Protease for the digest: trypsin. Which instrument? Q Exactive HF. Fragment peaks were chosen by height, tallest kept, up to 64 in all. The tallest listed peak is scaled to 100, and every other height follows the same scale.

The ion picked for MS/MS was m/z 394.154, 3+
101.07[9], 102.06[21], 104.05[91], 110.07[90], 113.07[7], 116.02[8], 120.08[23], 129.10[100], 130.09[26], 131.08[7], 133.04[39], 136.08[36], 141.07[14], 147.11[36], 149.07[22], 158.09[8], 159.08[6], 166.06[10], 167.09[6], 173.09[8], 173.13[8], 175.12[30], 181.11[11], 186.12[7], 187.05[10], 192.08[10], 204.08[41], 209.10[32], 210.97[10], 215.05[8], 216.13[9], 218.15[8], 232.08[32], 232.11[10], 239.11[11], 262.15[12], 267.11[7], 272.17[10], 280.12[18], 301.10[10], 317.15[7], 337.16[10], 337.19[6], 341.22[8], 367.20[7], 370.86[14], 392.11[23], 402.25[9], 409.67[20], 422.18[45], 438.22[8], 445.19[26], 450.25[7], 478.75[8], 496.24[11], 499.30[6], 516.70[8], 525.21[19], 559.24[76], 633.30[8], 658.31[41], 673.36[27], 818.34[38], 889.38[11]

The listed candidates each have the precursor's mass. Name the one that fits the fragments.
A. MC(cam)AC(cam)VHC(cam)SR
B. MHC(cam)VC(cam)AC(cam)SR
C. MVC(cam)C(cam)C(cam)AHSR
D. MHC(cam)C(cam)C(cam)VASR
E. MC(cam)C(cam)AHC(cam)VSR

A - MC(cam)AC(cam)VHC(cam)SR.

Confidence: 0.99
Peak identities: 104.05: imm. M | 110.07: imm. H | 559.24: y4 | 422.18: y3 | 658.31: y5 | 204.08: int. C(cam)A-CO | 133.04: imm. C(cam) | 818.34: y6 | 232.08: int. C(cam)A | 175.12: y1 | 445.19: y7^2 | 392.11: int. C(cam)AC(cam) | 409.67: y6^2 | 525.21: y8^2 | 280.12: y4^2 | 262.15: y2 | 889.38: y7 | 158.09: y1-NH3 | 516.70: y8-NH3^2